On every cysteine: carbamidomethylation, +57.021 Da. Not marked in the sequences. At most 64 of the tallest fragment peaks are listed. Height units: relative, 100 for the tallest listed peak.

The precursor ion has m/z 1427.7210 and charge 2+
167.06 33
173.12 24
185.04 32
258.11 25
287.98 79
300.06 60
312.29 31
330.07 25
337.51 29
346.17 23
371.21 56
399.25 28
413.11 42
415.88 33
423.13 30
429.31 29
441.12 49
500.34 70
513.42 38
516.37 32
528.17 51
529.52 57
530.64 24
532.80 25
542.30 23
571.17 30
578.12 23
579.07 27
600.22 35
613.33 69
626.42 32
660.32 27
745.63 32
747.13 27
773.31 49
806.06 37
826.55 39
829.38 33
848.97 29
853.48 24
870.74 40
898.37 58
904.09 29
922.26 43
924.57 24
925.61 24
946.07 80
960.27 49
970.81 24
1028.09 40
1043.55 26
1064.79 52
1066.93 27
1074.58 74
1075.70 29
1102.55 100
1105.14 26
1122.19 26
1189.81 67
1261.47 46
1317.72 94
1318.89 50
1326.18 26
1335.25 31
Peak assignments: 287.98 y2, 300.06 b3, 371.21 b4, 500.34 b5, 529.52 y4, 530.64 y4 M+1, 613.33 b6, 660.32 y5, 773.31 y6, 829.38 b8, 848.97 y14++, 924.57 b9-H2O, 1074.58 y9, 1075.70 y9 M+1, 1189.81 y10, 1317.72 y11, 1318.89 y11 M+1
Possible peptides:
1. DAIAELDTLSEESYKDSTLIMQLLR: confident, 99%
Modifications: none
Elemental formula: C123H204N30O45S
Theoretical neutral mass: 2853.4318 Da
Precursor mass error: -1.5 ppm
Bond coverage: 13 of 24
From protein: 14-3-3 protein epsilon (Ywhae, P62260)
Organism: Rattus norvegicus
Neutral mass: 2853.427 Da

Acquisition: The sample was prepared from Rattus norvegicus. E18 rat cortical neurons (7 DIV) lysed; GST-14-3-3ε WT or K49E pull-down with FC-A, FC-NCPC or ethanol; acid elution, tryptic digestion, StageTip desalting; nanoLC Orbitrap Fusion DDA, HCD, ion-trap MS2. Experimental condition: material: cortical neuron lysate; time: 7 days in vitro; extract: GST-14-3-3 epsilon pull-down. For digestion, trypsin was used. Analysis was carried out on Orbitrap Fusion. Fragment tolerance: 0.5 m/z.